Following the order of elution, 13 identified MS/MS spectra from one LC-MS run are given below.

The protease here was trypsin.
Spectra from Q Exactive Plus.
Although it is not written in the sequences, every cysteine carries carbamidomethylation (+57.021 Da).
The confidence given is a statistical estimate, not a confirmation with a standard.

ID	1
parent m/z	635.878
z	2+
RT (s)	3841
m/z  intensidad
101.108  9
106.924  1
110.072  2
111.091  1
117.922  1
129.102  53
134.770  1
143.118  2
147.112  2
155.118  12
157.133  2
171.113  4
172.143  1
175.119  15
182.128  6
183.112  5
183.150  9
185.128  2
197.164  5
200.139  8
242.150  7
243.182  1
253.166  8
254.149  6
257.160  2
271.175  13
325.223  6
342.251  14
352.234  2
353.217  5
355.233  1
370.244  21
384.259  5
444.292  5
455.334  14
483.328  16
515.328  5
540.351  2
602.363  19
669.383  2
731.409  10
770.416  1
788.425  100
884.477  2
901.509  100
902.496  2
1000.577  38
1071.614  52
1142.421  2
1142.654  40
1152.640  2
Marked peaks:
mz,ion
175.12,y1
444.29,y4
515.33,y5
602.36,y6
731.41,y7
788.43,y8
901.51,y9
1000.58,y10
1071.61,y11
1142.65,y12
200.14,b2
271.18,b3
370.24,b4
483.33,b5
540.35,b6
884.48,b10
257.16,y2-NH3
770.42,y8-H2O
182.13,b2-H2O
183.11,b2-NH3
253.17,b3-H2O
254.15,b3-NH3
352.23,b4-H2O
353.22,b4-NH3
101.11,a1
172.14,a2
243.18,a3
342.25,a4
455.33,a5
143.12,int. AV-CO
171.11,int. AV
242.15,int. AAV
355.23,int. AAVL
Matches: {"KAAVLGESAGLVR": "99%"}
Formula: C55H99N17O17 | Calculated mass: 1269.7405 Da | Explained intensity: 83% | Bonds covered: 11 of 12

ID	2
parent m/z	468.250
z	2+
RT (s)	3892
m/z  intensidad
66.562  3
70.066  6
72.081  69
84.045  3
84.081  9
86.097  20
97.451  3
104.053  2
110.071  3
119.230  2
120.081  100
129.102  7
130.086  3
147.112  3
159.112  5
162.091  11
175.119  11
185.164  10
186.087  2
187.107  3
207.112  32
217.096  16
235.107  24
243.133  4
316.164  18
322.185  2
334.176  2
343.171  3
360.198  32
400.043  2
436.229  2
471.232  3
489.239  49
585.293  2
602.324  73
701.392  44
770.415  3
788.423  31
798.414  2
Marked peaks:
mz,ion
175.12,y1
360.20,y3
489.24,y4
602.32,y5
701.39,y6
788.42,y7
235.11,b2
334.18,b3
343.17,y3-NH3
471.23,y4-H2O
585.29,y5-NH3
770.42,y7-H2O
217.10,b2-H2O
316.16,b3-H2O
207.11,a2
159.11,int. SV-CO
186.09,int. GQ
187.11,int. SV
243.13,int. LE
72.08,Imm-V
84.05,Imm-E-H2O
86.10,Imm-L/I
120.08,Imm-F
Matches: {"FSVLEGQR": "99%"}
Formula: C41H66N12O13 | Calculated mass: 934.4872 Da | Explained intensity: 89% | Bonds covered: 6 of 7

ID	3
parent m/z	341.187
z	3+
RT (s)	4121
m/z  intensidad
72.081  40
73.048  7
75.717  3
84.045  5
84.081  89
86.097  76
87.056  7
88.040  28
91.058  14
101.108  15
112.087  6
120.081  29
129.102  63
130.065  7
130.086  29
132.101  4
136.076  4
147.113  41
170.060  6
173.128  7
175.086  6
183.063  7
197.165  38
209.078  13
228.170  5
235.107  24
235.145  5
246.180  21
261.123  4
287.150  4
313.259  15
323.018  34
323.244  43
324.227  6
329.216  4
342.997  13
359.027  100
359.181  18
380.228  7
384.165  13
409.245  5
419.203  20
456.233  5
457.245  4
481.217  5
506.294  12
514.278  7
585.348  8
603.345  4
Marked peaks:
mz,ion
147.11,y1
246.18,y2
409.25,y3
506.29,y4
603.35,y5
380.23,y6 2+
419.20,b3
129.10,y1-H2O
130.09,y1-NH3
228.17,y2-H2O
88.04,a1
235.11,a2
457.25,int. PPYV
514.28,int. RPPY
72.08,Imm-V
84.08,Imm-K-NH3
101.11,Imm-K
112.09,Imm-R-NH3
120.08,Imm-F
136.08,Imm-Y
Matches: {"DFRPPYVK": "99%"}
Formula: C49H72N12O12 | Calculated mass: 1020.5393 Da | Explained intensity: 49% | Bonds covered: 6 of 7

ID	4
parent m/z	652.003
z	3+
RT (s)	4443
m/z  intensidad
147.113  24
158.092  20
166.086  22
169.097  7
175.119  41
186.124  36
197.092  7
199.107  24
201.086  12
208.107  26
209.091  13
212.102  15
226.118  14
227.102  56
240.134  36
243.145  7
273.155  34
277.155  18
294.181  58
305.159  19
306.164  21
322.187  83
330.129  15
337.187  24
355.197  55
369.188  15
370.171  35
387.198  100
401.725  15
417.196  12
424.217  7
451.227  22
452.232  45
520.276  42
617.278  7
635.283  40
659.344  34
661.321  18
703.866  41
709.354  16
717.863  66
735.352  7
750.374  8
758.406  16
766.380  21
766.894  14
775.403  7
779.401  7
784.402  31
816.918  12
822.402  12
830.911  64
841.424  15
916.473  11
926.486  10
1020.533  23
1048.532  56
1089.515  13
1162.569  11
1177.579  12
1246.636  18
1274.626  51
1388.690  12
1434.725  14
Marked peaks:
mz,ion
166.09,y1
294.18,y2
520.28,y4
916.47,y8
784.40,y13 2+
841.42,y14 2+
273.16,b3
387.20,b4
735.35,b7
661.32,b12 2+
1434.73,b13
717.86,b13 2+
830.91,b15 2+
277.16,y2-NH3
775.40,y13-H2O 2+
369.19,b4-H2O
370.17,b4-NH3
709.35,b13-NH3 2+
822.40,b15-NH3 2+
337.19,int. PEK-H2O
355.20,int. PEK
Matches: {"SGKNPNHFRPEGLPEKF": "99%"}
Formula: C88H132N26O25 | Calculated mass: 1952.9857 Da | Explained intensity: 40% | Bonds covered: 8 of 16

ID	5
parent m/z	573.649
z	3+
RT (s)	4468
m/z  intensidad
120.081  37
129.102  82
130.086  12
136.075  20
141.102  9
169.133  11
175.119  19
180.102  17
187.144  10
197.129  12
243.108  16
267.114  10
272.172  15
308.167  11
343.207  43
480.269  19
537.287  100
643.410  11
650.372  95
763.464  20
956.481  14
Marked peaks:
mz,ion
175.12,y1
272.17,y2
343.21,y3
480.27,y4
537.29,y5
650.37,y6
763.46,y7
956.48,b8
243.11,int. NQ
Matches: {"KNQTLQNEILGHAPR": "99%"}
Formula: C73H123N25O23 | Calculated mass: 1717.9224 Da | Explained intensity: 59% | Bonds covered: 7 of 14

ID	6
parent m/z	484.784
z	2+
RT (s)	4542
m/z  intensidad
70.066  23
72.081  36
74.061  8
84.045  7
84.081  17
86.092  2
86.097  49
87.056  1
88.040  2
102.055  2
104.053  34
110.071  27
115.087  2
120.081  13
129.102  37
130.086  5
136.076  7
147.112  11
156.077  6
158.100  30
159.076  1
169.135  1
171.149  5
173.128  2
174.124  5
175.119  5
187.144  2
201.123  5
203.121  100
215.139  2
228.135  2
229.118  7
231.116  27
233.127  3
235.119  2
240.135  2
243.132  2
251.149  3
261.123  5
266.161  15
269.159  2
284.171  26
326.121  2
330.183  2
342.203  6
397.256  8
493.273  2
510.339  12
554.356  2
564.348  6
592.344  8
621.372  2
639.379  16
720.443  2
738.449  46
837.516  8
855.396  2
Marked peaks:
mz,ion
147.11,y1
284.17,y2
397.26,y3
510.34,y4
639.38,y5
738.45,y6
837.52,y7
231.12,b2
330.18,b3
129.10,y1-H2O
130.09,y1-NH3
266.16,y2-H2O
621.37,y5-H2O
720.44,y6-H2O
203.12,a2
201.12,int. VE-CO
215.14,int. EL-CO
229.12,int. VE
243.13,int. EL
251.15,int. LH
342.20,int. VEL
493.27,int. ELLH
72.08,Imm-V
84.05,Imm-E-H2O
84.08,Imm-K-NH3
86.10,Imm-L/I
102.06,Imm-E
104.05,Imm-M
110.07,Imm-H
Matches: {"MVVELLHK": "99%"}
Formula: C44H77N11O11S | Calculated mass: 967.5525 Da | Explained intensity: 77% | Bonds covered: 7 of 7

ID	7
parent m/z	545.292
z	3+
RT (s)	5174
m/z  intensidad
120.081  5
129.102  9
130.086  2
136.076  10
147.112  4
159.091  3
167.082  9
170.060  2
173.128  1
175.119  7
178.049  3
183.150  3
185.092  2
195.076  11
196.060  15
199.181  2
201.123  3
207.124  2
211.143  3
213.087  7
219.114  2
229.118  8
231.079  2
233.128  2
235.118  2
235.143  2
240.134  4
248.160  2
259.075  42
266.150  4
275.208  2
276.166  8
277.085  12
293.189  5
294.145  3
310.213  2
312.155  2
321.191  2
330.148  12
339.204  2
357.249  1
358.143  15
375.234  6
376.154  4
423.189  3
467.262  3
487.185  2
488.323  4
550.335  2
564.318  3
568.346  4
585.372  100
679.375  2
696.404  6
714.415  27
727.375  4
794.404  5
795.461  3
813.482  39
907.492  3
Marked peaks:
mz,ion
147.11,y1
275.21,y2
550.34,y4
679.38,y5
794.40,y6
907.49,y7
240.13,b2
339.20,b3
467.26,b4
564.32,b5
727.38,b6
129.10,y1-H2O
130.09,y1-NH3
321.19,b3-H2O
120.08,Imm-F
136.08,Imm-Y
Matches: {"(pyro)-QKVQPYLDEFQKK": "90%"}
Formula: C76H116N18O22 | Calculated mass: 1632.8512 Da | Explained intensity: 13% | Bonds covered: 10 of 12 | Protein's organism: Bos taurus

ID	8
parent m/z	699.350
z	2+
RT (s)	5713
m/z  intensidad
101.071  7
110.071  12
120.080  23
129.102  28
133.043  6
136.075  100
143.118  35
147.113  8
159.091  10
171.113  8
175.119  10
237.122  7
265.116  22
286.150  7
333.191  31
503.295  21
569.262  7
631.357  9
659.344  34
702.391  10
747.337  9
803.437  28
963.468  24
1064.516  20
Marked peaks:
mz,ion
147.11,y1
333.19,y2
503.30,y4
631.36,y5
702.39,y6
803.44,y7
963.47,y8
1064.52,y9
171.11,b2
129.10,y1-H2O
143.12,a2
237.12,int. YT-CO
265.12,int. YT
101.07,Imm-Q
133.04,Imm-C(cam)
136.08,Imm-Y
159.09,Imm-W
Matches: {"GIYTCTAQGIWK": "99%"}
Formula: C63H96N16O18S | Calculated mass: 1396.6809 Da | Explained intensity: 78% | Bonds covered: 9 of 11

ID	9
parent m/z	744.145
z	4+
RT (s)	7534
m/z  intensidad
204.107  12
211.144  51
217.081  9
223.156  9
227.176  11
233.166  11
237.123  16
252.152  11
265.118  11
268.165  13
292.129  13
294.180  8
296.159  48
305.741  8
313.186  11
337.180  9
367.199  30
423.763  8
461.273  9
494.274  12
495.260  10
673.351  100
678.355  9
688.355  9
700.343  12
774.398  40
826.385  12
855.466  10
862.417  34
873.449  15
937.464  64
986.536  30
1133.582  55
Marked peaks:
mz,ion
461.27,y4
673.35,y6
337.18,y6 2+
774.40,y7
937.46,y8
1133.58,y10
211.14,b2
873.45,b8
986.54,b9
217.08,int. TD
227.18,int. IL
237.12,int. TY-CO
265.12,int. TY
Matches: {"IPITYNNGILFIHTDKPVYTPDQSVK": "90%"}
Formula: C138H213N33O40 | Calculated mass: 2972.5648 Da | Explained intensity: 59% | Bonds covered: 8 of 25

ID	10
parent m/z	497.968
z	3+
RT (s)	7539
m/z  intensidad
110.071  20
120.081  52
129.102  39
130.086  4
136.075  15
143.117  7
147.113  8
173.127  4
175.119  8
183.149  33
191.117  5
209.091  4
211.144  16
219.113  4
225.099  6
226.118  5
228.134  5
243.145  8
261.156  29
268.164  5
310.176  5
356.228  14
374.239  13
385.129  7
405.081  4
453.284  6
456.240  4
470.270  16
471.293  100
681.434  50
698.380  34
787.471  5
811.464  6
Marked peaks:
mz,ion
147.11,y1
261.16,y3
374.24,y4
471.29,y5
681.43,y7
243.15,b2
356.23,b3
470.27,b4
698.38,b6
811.46,b7
129.10,y1-H2O
130.09,y1-NH3
226.12,b2-NH3
183.15,int. IP-CO
211.14,int. IP
228.13,int. IN
268.16,int. PLG
Matches: {"NKINIDIPLPLGGK": "99%"}
Formula: C68H118N18O19 | Calculated mass: 1490.8821 Da | Explained intensity: 71% | Bonds covered: 9 of 13

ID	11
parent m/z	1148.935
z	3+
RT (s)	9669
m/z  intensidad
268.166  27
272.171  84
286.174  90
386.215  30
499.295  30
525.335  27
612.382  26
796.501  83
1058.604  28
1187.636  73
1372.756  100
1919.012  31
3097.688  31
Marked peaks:
mz,ion
272.17,y2
386.22,y3
499.30,y4
612.38,y5
796.50,y7
1058.60,y9
1187.64,y10
1372.76,y12
1919.01,y17
286.17,b3
268.17,b3-H2O
Matches: {"LATLGGSQALGLDSEIGNFEVGKEFDALLINPR": "90%"}
Formula: C153H246N40O50 | Calculated mass: 3443.7936 Da | Explained intensity: 91% | Bonds covered: 10 of 32

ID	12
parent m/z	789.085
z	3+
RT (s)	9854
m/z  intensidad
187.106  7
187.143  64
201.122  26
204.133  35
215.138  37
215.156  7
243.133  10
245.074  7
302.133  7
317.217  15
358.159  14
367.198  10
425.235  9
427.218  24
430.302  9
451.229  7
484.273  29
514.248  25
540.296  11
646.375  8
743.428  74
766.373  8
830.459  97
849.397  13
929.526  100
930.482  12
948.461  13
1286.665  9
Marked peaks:
mz,ion
204.13,y2
317.22,y3
430.30,y4
646.38,y6
743.43,y7
830.46,y8
929.53,y9
215.14,b2
187.11,y2-NH3
484.27,b5-H2O
849.40,b8-H2O
948.46,b9-H2O
187.14,a2
243.13,int. LE
245.07,int. ED
302.13,int. DSV
358.16,int. LED
427.22,int. PSEI
Matches: {"TLTSVYDSVLEDIVSPSEIIGK": "90%"}
Formula: C105H173N23O38 | Calculated mass: 2364.2312 Da | Explained intensity: 82% | Bonds covered: 8 of 21 | Protein's organism: Plasmodium berghei

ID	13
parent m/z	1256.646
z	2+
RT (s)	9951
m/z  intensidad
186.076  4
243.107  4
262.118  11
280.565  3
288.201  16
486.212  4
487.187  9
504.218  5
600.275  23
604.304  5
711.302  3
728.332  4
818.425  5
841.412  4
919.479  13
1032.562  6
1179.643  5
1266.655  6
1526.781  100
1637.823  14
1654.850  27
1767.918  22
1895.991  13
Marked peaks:
mz,ion
288.20,y2
604.30,y5
818.43,y7
919.48,y8
1032.56,y9
1179.64,y10
1266.66,y11
1526.78,y13
1654.85,y14
1767.92,y15
1895.99,y16
243.11,b2
504.22,b4
1637.82,y14-NH3
486.21,b4-H2O
487.19,b4-NH3
600.28,b5-NH3
728.33,b6-NH3
841.41,b7-NH3
262.12,int. NF
Matches: {"QNFNLQLQPYSFITTLSNDLR": "99%"}
Formula: C113H174N30O35 | Calculated mass: 2511.2758 Da | Explained intensity: 97% | Bonds covered: 13 of 20